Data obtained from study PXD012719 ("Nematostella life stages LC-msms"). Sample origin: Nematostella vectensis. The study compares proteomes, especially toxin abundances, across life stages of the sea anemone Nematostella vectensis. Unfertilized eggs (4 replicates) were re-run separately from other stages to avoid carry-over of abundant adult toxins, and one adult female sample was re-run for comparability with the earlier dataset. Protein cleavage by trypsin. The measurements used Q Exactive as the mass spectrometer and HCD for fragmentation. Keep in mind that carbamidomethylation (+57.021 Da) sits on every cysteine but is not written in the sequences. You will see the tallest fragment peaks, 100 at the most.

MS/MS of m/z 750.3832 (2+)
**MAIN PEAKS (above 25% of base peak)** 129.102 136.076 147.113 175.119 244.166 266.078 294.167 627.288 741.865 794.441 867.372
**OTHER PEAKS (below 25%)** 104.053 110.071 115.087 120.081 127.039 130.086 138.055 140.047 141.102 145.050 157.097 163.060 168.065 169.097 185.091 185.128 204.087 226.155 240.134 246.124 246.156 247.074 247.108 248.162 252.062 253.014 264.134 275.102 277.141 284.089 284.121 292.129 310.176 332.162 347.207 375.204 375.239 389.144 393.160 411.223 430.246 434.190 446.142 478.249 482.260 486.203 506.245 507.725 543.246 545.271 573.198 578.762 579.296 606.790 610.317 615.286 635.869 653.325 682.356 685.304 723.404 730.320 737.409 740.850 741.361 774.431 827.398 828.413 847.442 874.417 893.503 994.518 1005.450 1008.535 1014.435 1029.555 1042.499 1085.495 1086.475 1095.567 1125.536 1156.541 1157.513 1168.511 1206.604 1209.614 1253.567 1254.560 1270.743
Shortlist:
1. HRPDLIDYDSLR | 0.99
Modifications: none
Chemical formula: C65H102N20O21
Calculated mass: 1498.7528 Da
Precursor error: -0.7 ppm
Bond coverage: 6 of 11
From protein: Alpha actinin (NEMVEDRAFT_v1g206855, A7S4X0)
Residues: 182-193
Organism: Nematostella vectensis
Measured neutral mass: 1498.752 Da
Stretches of unproven order: H1-R2, P3-D4, L5-D7, Y8-D9
Peak annotations: 110.07 (immonium H) | 136.08 (immonium Y) | 175.12 (y1) | 277.14 (b2-NH3) | 294.17 (b2) | 375.24 (y3) | 478.25 (a4) | 506.25 (b4) | 606.79 (b10(2+)) | 653.33 (y5) | 741.87 (prec-NH3(2+)) | 847.44 (b7) | 994.52 (y8) | 1125.54 (b9) | 1206.60 (y10)